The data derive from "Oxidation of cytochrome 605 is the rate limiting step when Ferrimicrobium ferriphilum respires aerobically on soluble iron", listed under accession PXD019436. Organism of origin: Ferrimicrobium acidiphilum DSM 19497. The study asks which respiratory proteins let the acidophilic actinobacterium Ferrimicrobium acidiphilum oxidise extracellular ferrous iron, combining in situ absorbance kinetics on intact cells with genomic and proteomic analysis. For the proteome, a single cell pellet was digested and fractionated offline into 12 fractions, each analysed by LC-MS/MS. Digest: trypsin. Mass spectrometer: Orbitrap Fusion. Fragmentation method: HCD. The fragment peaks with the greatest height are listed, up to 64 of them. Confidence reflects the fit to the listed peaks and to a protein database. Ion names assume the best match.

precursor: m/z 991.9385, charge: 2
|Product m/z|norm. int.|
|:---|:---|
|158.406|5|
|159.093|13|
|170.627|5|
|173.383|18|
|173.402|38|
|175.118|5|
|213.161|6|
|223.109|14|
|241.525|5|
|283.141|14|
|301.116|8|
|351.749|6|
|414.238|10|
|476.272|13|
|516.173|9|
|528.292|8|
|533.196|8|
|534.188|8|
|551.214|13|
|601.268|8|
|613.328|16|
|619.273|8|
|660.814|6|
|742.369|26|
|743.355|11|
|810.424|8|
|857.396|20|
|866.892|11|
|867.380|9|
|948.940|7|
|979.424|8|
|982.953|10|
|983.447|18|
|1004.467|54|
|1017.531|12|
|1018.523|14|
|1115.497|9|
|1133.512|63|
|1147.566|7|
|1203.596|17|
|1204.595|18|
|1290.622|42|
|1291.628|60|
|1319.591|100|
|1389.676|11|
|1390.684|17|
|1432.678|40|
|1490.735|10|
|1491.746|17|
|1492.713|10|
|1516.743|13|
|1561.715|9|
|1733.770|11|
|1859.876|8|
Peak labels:
175.118	y1+ +R
476.272	y4+ +GLM
613.328	y5+ +H
742.369	y6+ +E
857.396	y7+ +D
1004.467	y8+ +F
1133.512	y9+ +E
1319.591	y10+ +W
1432.678	y11+ +L
1561.715	y12+ +E
866.892	y14++ +GN
551.214	b5+
979.424	b8+ +LWE
1115.497	y9-H2O+
533.196	b5-H2O+
534.188	b5-NH3+
223.109	a2+
982.953	precursor-H2O++
301.116	int(GNE)
159.093	immonium W
983.447	precursor-H2O++ 13C
ID: SYGNELWEFDEHGLMR [0.99]
Molecular formula: C88H123N23O28S
Mass error: -0.2 ppm
Intensity explained: 51%
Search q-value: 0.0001
Taxon: Ferrimicrobium acidiphilum
Order not fixed by the main ion series: S1-Y2, G3-N4, G13-M15
Probable co-eluting peptide: FGWTTVSGEGSEEEVVLR [z=2] - y9+ 1017.531, y11+ 1203.596, y12+ 1290.622, y14+ 1490.735